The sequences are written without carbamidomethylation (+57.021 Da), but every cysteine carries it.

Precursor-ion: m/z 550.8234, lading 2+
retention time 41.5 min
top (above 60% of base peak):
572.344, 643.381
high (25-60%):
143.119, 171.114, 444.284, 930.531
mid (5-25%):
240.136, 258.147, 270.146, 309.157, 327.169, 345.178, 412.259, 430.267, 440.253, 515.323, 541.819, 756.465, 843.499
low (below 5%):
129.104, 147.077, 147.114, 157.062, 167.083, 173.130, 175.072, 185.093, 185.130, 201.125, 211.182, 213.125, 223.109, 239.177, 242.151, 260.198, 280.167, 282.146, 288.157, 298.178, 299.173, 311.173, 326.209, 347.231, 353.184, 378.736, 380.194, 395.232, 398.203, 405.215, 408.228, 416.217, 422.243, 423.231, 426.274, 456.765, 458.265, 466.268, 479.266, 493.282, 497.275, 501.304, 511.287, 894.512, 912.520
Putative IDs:
  GLSSLAGAPSLK | 0.99
Mass error: +7.7 ppm; Matched intensity: 86%; Precursor neutral mass: 1099.632 Da; Order taken from the database: G1-L2
Peak annotations: [(129.104, "y_1-H2O"), (143.119, "a_2"), (147.077, "int SS-CO"), (147.114, "y_1"), (157.062, "int SS-H2O"), (167.083, "int PS-H2O"), (171.114, "b_2"), (173.130, "int LS-CO"), (175.072, "int SS"), (185.093, "int PS"), (185.130, "int LA"), (201.125, "int LS"), (240.136, "b_3-H2O"), (242.151, "int LAG"), (258.147, "b_3"), (260.198, "y_2"), (270.146, "int LSS-H2O"), (280.167, "int PSL-H2O"), (288.157, "int LSS"), (298.178, "int PSL"), (327.169, "b_4-H2O"), (345.178, "b_4"), (347.231, "y_3"), (378.736, "y_8++"), (426.274, "y_4-H2O"), (430.267, "a_5"), (440.253, "b_5-H2O"), (444.284, "y_4"), (456.765, "y_10-H2O++"), (458.265, "b_5"), (511.287, "b_6-H2O"), (515.323, "y_5"), (541.819, "prec-H2O++"), (572.344, "y_6"), (643.381, "y_7"), (756.465, "y_8"), (843.499, "y_9"), (912.520, "y_10-H2O"), (930.531, "y_10")]

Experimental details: This one is from Homo sapiens. Fragmented using HCD.